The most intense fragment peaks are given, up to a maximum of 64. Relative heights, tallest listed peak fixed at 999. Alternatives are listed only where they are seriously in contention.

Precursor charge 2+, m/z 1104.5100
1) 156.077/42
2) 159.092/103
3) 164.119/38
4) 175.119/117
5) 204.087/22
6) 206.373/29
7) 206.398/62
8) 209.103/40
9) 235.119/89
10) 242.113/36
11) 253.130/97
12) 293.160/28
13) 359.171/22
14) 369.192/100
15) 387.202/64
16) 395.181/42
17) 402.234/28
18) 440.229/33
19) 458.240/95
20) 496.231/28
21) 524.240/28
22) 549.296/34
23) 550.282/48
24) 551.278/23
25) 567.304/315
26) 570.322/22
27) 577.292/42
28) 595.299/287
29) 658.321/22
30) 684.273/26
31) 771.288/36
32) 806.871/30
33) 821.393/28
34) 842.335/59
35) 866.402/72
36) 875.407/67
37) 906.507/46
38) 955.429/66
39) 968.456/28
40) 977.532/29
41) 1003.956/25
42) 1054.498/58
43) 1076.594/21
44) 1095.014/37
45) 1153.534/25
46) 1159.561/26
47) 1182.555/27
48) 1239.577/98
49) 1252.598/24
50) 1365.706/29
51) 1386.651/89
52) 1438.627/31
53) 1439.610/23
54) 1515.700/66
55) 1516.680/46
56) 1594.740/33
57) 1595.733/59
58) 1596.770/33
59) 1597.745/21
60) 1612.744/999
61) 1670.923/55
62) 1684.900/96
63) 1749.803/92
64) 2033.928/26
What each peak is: y1 175.12; y4 524.24; y5 684.27; y7 842.34; y8 955.43; y9 1054.50; y10 1182.56; y11 1239.58; y12 1386.65; y13 1515.70; y14 1612.74; y14^2 806.87; y15 1749.80; y15^2 875.41; y17^2 1003.96; b3 387.20; b4 458.24; b5 595.30; b7 821.39; b8 968.46; b10 1153.53; b11 1252.60; b12 1365.71; y14-H2O 1594.74; y14-NH3 1595.73; y15-H2O^2 866.40; b3-H2O 369.19; b4-H2O 440.23; b5-H2O 577.29; a5 567.30; precursor-H2O^2 1095.01; int(AH) 209.10; int(HP) 235.12; int(TWA) 359.17; int(WAH) 395.18; int(TWAH) 496.23; int(PEFGQV) 658.32; immonium W 159.09
Candidate: VTWAHPEFGQVLASC(+57.02)SFDR as its M+1 isotope
P(correct): 90%
Next best: none in contention
Protein match: Nucleoporin SEH1 (SEH1L, Q96EE3)
Protein positions: 63-81
Species: Homo sapiens
Observed mass: 2207.005 Da (M+1 peak)
Order not fixed by the main ion series: V1-T2, A13-S14, S16-D18

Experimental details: The sample analysed here came from Homo sapiens. Sample conditions: strain: OVISE; material: cultured cells; genotype: ARID1A mutant with tet-inducible wild-type ARID1A; treatment: vehicle (DMSO); time: 96 h; medium: RPMI 1640 with 10% fetal calf serum. Enzymatic digestion was performed using trypsin. The fragments were produced by HCD.